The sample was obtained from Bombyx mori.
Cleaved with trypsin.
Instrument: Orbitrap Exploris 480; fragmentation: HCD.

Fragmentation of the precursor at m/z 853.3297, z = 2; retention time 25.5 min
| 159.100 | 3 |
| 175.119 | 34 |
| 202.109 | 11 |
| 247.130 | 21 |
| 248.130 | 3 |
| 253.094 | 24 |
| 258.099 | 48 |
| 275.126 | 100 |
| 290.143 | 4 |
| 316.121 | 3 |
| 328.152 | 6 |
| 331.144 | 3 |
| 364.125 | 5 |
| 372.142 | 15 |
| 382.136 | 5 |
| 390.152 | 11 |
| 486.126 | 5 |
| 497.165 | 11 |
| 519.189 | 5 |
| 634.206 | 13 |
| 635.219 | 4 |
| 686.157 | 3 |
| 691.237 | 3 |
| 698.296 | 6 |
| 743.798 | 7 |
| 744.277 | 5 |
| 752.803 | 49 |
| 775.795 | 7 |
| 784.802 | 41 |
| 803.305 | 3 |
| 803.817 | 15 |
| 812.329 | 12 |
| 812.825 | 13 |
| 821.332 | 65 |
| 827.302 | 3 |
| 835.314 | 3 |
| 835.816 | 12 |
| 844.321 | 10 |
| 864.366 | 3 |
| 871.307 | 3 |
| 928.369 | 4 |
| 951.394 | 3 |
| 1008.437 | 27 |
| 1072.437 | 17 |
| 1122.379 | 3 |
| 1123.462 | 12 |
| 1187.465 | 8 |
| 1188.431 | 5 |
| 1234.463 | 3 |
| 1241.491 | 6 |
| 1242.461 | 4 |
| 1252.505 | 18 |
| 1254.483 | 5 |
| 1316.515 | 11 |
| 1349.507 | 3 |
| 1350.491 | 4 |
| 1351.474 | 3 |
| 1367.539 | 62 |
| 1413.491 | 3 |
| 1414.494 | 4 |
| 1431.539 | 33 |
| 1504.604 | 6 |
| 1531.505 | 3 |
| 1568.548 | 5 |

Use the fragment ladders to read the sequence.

The uncharged mass of the precursor at m/z 853.3297 (2+) is 1704.645 Da.

Starting from water plus a proton (19.018), the y series reads from the C-terminus:
y1 175.119: +156.101 = R
y2 290.143: +115.024 = D
y? 698.296: +408.153 = an open gap
y? 928.369: +230.073 = perhaps D + D, or E + T (order unknown)
y? 1072.437: +144.068 = perhaps G + S (order unknown)
y? 1187.465: +115.028 = D
y? 1316.515: +129.050 = E
y? 1431.539: +115.024 = D
Last y -> MH+ (whole peptide): 274.11 = a gap consistent with H + H

b series, reading in from the N-terminus, initial value a proton (1.007):
b2 275.126: +274.119 = a gap consistent with H + H
b3 390.152: +115.026 = D
b4 519.189: +129.037 = E
b6 691.237: +172.048 = perhaps D + G (order unknown)

Given the precursor mass, the b ion at 691.237 and the y ion at 1072.437 break bonds that are 57.01 apart: G
Given the precursor mass, the b ion at 691.237 and the y ion at 928.369 break bonds that are 87.05 apart: S

The steps fix [gap 274.119]DEDGS[gap 230.073][gap 408.153]DR, where a mass stands for residues that they leave open.

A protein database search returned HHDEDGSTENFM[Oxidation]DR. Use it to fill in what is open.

274.119 Da is HH, whose residues add up to 274.118.
230.073 Da is TE, whose residues add up to 230.090.
408.153 Da is NFM[Oxidation], whose residues add up to 408.147.
Its calculated mass is 1704.643 Da, and the precursor gives 1704.645.

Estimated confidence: very high, 99%
Explained peaks: 175.119 y1, 247.130 a2, 275.126 b2, 290.143 y2, 364.125 int. HDE-H2O, 372.142 b3-H2O, 382.136 int. HDE, 390.152 b3, 497.165 int. HDED, 519.189 b4, 691.237 b6, 698.296 y5, 752.803 y13-CH4SO++, 775.795 y13-H2O++, 784.802 y13++, 821.332 prec-CH4SO++, 844.321 prec-H2O++, 928.369 y7, 1008.437 y9-CH4SO, 1072.437 y9, 1123.462 y10-CH4SO, 1187.465 y10, 1252.505 y11-CH4SO, 1316.515 y11, 1367.539 y12-CH4SO, 1414.494 y12-NH3, 1431.539 y12, 1504.604 y13-CH4SO